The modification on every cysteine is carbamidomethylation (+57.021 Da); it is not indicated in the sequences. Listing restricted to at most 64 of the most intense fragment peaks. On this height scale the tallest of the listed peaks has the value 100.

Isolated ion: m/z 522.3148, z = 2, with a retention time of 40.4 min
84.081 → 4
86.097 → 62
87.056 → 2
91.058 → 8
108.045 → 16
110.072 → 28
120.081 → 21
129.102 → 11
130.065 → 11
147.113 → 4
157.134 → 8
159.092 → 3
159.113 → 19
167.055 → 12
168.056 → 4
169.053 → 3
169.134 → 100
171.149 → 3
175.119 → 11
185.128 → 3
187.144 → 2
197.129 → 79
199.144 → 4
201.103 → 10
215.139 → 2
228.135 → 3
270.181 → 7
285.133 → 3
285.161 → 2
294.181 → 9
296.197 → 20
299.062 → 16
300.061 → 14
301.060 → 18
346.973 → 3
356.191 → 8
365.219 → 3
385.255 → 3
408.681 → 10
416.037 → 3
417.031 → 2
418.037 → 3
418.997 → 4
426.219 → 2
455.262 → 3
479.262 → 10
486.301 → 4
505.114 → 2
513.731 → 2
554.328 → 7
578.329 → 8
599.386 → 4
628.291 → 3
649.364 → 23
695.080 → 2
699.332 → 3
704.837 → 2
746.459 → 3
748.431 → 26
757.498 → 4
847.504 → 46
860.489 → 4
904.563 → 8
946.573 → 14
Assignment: PVVVAVNAFK
Assignment confidence: 0.99
Calculated monoisotopic mass: 1042.6175 Da
Precursor error: -2.4 ppm
Bond coverage: 9 of 9
Matched peaks:
ion	m/z
y1	147.113
y2	294.181
y3	365.219
y4	479.262
y5	578.329
y6	649.364
y7	748.431
y8	847.504
y9	946.573
b2	197.129
b3	296.197
y1-H2O	129.102
a2	169.134
internal VV-CO	171.149
internal VV	199.144
internal VVA	270.181
internal AVNA	356.191
immonium K-NH3	84.081
immonium N	87.056
immonium F	120.081

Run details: Sample: Homo sapiens. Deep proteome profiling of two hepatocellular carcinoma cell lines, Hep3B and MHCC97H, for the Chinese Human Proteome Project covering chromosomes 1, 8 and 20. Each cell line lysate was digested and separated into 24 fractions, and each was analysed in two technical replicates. The data were collected using HCD fragmentation.